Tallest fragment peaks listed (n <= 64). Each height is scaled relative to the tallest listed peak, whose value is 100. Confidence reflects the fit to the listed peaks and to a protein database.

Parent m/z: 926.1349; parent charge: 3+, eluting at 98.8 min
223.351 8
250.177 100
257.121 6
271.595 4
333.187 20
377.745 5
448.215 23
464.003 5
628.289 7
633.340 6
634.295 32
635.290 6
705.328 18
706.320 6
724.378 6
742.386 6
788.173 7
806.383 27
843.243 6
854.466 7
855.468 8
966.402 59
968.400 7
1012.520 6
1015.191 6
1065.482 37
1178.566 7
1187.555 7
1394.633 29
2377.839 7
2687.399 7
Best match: ELEQQILASGLTVSELVC(cam)TAWDSAR [confident, 99%]
Explained intensity: 56% | Organism: Synechocystis sp. | Stretches of unproven order: E1-Q5, A8-S9, G10-V13, S14-E15, S23-R25
Identified fragments:
333.19 → y3+
448.22 → y4+
634.30 → y5+
705.33 → y6+
806.38 → y7+
966.40 → y8+
1065.48 → y9+
1178.57 → y10+
1394.63 → y12+
628.29 → b5+
854.47 → b7+
1012.52 → b9+

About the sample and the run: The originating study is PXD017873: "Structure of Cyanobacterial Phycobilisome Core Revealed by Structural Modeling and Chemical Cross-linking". Sample source (organism): Synechocystis sp. PCC 6803 substr. GT-S. Sample details: treatment: BS3 chemical cross-linking. The digest was prepared with trypsin. Acquisition instrument: Q Exactive HF.